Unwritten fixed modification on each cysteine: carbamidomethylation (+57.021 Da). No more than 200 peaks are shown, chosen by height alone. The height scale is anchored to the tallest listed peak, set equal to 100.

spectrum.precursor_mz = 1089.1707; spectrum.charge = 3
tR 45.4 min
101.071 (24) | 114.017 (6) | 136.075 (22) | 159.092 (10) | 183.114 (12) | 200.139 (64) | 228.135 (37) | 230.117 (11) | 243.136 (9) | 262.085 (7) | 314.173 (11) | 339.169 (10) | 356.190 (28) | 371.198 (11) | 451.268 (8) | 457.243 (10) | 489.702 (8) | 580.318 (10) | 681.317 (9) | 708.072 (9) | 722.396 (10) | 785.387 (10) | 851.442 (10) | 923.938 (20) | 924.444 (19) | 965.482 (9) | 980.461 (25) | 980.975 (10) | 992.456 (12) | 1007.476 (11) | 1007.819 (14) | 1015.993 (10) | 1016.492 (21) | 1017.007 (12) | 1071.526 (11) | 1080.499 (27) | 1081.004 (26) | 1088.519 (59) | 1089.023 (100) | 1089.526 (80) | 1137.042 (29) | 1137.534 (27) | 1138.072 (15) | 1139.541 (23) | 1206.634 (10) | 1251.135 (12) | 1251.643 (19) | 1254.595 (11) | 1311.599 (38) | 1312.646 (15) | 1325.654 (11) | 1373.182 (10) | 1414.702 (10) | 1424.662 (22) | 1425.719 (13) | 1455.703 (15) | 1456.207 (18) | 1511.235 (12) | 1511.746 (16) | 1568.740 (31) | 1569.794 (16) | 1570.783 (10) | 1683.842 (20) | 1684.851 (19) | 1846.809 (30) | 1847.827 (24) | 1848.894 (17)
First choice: NLQTCM(ox)EVLEALYDGSLGDCKEAAEIYR picked at isotope +1, firm
Elemental formula: C137H218N36O50S3
Monoisotopic mass: 3263.4785 Da
Bonds covered: 17 of 27
Precursor neutral mass: 3264.490 Da (M+1 peak)
Order not shown by the fragments: N1-L2, C5-V8, Y13-D14, G15-S16, C20-K21, I26-R28
Peak labels:
- a2, 200.139
- y11, 1311.599
- b2, 228.135
- y14, 1568.740
- y16, 1846.809
- y20(2+), 1137.042
- b3, 356.190
- y19(2+), 1080.499
- y20(2+) iso1, 1137.534
- y19(2+) iso1, 1081.004
- y17(2+), 980.461
- y16 iso1, 1847.827
- Imm-Q, 101.071
- y9, 1139.541
- y12, 1424.662
- Imm-Y, 136.075
- y18(2+) iso1, 1016.492
- y10, 1254.595
- LEA internal, 314.173
- y18-17(2+), 1007.476
- b4, 457.243
- b3-17, 339.169
- y6, 722.396
- y7, 851.442
- y18(2+), 1015.993
- y4, 580.318
- LE internal, 243.136
- y3, 451.268
- TC internal, 262.085

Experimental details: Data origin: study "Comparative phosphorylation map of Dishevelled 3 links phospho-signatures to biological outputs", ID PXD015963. Species of origin: Homo sapiens. Protein cleavage by trypsin. Spectra were recorded on LTQ Orbitrap Elite using HCD fragmentation.